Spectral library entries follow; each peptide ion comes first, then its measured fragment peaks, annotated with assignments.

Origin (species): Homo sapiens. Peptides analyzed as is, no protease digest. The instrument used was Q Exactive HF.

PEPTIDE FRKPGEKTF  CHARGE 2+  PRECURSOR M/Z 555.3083
83.696 35
84.045 36 E-18 immonium
84.082 773 K-17 immonium
86.097 131
110.072 132
115.087 33
120.081 137 F immonium
129.103 999
130.087 28
130.776 47
136.076 73
141.103 28
143.118 21
166.087 59 y1
169.098 22
173.129 49
200.140 38
201.135 26
226.155 97
240.135 31
249.124 22 y2-18
257.197 30
267.135 91 y2
287.151 44 b2-17
304.178 28 b2
412.220 27 int. KPGE
432.272 45 b3
586.347 27 b5
678.345 20 y6
687.393 34 a6
715.390 152 b6
732.414 34
843.485 343 b7
882.495 45
908.510 96
926.522 35 b8-18
944.532 70 b8
962.541 47 y8
1091.598 38
1109.616 324 parent
Estimated confidence: 99%

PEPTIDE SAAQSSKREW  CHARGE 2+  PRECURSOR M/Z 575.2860
83.682 196
83.689 145
84.045 226 E-18 immonium
84.081 157 K-17 immonium
86.097 123
87.045 63
89.072 54
100.112 62
101.072 216 Q immonium
102.055 79 E immonium
110.072 126
115.087 58
120.081 56
129.103 232
130.745 56
130.752 302
130.768 162
131.082 420 a2
159.077 446 b2
159.092 74 W immonium
200.103 158 int. AQ
205.098 63 y1
210.030 70
230.113 124 b3
247.141 136
358.171 63 b4
490.240 61 y3
523.027 89
523.264 56 y9-17(2+)
557.327 106
573.280 56
626.096 76
673.273 62
705.371 315 y5
792.402 999 y6
875.944 62
903.428 83 y7-17
920.459 246 y7
986.338 69
991.496 319 y8
Estimated confidence: 99%

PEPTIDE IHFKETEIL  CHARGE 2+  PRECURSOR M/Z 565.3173
83.685 35
84.045 27 E-18 immonium
84.081 49 K-17 immonium
86.097 999 L/I immonium
102.056 32 E immonium
110.072 118 H immonium
129.103 60
130.744 22
130.759 37
132.102 163 y1
166.061 226
197.129 22
215.140 28
223.156 93 a2
231.098 40 int. ET
234.124 158
245.186 122 y2
251.151 407 b2
398.219 95 b3
405.214 22 int. FKE
508.776 21 y8(2+)
601.323 21
617.297 27
635.304 85
637.348 56 b5-18
655.357 61 b5
720.394 87
730.379 30
732.418 24 y6
738.396 23 b6-18
748.388 125
756.405 51 b6
766.392 26
772.364 34
857.455 71 a7
867.438 132 b7-18
879.483 172 y7
885.448 442 b7
970.541 37 a8
998.528 99 b8
Estimated confidence: 99%